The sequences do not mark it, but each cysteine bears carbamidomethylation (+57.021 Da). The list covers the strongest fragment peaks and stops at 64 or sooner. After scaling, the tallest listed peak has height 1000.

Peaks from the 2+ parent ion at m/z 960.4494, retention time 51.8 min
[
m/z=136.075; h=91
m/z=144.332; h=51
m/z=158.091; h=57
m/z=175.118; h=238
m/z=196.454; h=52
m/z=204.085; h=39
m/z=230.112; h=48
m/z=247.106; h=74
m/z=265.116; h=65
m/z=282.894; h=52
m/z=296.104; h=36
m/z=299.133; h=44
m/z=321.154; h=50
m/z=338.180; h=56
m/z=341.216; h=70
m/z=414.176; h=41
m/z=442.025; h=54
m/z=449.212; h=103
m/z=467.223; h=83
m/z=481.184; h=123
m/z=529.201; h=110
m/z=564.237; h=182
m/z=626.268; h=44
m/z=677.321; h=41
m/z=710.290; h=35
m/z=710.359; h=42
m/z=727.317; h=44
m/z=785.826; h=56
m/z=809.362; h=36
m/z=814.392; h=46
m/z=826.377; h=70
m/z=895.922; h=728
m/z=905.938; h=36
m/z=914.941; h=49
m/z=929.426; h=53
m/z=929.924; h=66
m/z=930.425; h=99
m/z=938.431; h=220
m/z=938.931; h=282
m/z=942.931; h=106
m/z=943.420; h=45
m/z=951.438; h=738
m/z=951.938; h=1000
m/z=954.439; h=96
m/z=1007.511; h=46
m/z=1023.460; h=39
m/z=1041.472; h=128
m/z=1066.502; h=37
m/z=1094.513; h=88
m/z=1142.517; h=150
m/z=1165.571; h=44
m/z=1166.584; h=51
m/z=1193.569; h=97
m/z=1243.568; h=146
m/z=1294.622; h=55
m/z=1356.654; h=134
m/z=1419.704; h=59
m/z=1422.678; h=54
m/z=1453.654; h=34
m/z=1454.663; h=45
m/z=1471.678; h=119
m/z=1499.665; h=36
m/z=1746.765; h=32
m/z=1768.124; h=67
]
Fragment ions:
* 136.075 = imm(Y)
* 158.091 = y1-NH3
* 175.118 = y1
* 230.112 = int. TQ
* 265.116 = a2
* 321.154 = y2-NH3
* 338.180 = y2
* 449.212 = b3
* 481.184 = y3-NH3
* 564.237 = b4
* 626.268 = y4
* 677.321 = b5
* 710.290 = y5-NH3
* 727.317 = y5
* 809.362 = y6-NH3
* 814.392 = y14^2
* 826.377 = y6
* 895.922 = y15^2
* 951.438 = precursor-H2O^2
* 951.938 = precursor-NH3^2
* 954.439 = y8
* 1023.460 = b9
* 1041.472 = y9
* 1094.513 = b10
* 1142.517 = y10
* 1165.571 = a11
* 1166.584 = a11 iso1
* 1193.569 = b11
* 1243.568 = y11
* 1294.622 = b12
* 1356.654 = y12
* 1422.678 = b13
* 1453.654 = y13-H2O
* 1454.663 = y13-NH3
* 1471.678 = y13
What it could be: {"EYRDLTTSGAVTQCYR": "99%"}
Modifications: only the fixed ones; Error: -0.0 ppm; From protein: 60S ribosomal protein L18a (RPL18A, A0A671WMB1); Protein's organism: Sparus aurata; Measured neutral mass: 1918.884 Da; Order taken from the database: none

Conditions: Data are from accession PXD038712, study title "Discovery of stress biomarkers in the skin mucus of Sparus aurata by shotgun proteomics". The biological material was derived from Sparus aurata. Proteolysis: trypsin. Data acquired on Q Exactive.